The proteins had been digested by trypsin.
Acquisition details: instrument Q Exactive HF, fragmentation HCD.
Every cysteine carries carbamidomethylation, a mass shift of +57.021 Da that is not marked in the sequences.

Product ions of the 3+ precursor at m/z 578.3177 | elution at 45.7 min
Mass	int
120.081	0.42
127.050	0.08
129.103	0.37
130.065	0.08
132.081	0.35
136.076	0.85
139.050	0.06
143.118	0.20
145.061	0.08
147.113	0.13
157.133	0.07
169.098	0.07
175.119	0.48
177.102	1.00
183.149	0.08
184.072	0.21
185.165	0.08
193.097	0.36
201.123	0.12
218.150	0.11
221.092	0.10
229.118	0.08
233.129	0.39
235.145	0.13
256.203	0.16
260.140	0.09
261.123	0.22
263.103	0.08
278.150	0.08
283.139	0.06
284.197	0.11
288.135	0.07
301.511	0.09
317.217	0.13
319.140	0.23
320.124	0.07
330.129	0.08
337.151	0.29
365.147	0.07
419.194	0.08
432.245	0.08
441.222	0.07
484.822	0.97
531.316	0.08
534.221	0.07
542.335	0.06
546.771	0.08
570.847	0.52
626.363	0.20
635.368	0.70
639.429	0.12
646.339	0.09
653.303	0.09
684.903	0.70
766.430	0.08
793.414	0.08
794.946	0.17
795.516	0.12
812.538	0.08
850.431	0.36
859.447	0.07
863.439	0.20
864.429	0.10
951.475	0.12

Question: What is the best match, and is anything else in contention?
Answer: GSGYVEGDGVGVLVLRR (0.99)

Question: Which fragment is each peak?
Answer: y1+ 175.119, y9++ 484.822, y10++ 542.335, y11++ 570.847, y12++ 635.368, y13++ 684.903, y14++ 766.430, y15++ 794.946, b2+ 145.061, b4+ 365.147, y5-NH3+ 639.429, y7-NH3+ 795.516, y12-H2O++ 626.363, b2-H2O+ 127.050, b3-H2O+ 184.072, a4+ 337.151, internal GY-CO 193.097, internal VE-CO 201.123, internal GY 221.092, internal VE 229.118, Imm-Y 136.076

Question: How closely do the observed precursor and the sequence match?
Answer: The theoretical m/z is 578.3162, which gives an error of +2.6 ppm.